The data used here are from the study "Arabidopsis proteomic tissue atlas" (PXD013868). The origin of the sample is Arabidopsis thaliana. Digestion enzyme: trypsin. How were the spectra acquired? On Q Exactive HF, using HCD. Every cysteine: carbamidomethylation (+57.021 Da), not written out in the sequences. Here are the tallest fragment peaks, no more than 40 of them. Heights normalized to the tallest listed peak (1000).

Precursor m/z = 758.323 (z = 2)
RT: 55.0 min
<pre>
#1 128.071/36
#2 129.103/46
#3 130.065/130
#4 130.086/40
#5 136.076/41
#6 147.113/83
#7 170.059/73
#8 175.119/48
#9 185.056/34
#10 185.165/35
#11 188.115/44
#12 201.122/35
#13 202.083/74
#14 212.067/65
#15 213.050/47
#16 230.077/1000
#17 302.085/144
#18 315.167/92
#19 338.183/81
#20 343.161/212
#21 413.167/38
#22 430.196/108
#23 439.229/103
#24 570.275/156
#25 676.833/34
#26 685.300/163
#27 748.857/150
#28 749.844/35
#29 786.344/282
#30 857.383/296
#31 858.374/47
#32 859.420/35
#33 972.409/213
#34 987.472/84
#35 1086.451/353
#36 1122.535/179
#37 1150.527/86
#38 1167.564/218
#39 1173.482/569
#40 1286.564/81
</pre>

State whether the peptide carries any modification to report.
No, none to report.

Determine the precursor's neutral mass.
1514.631 Da, the result of (m/z minus 1.00728) times 2.

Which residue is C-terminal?
Arginine (R)

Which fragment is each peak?
175.119 y1
338.183 y2
439.229 y3
570.275 y4
685.300 y5
786.344 y6
857.383 y7
972.409 y8
1086.451 y9
1173.482 y10
1286.564 y11
230.077 b2
343.161 b3
430.196 b4
212.067 b2-H2O
213.050 b2-NH3
413.167 b4-NH3
202.083 a2
315.167 a3
201.122 int LS
136.076 Y immonium

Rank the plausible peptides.
  DNLSNDATDMTYR (confident, 99%)

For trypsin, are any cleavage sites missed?
None were missed.

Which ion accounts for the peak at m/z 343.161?
m/z: 343.161 | Ion: b3 | Description: the first 3 residues (DNL), charge 1+

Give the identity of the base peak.
Peak at m/z 230.077, assigned b2: the first 2 residues (DN), charge 1+.

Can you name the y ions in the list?
y1, y2, y3, y4, y5, y6, y7, y8, y9, y10 and y11.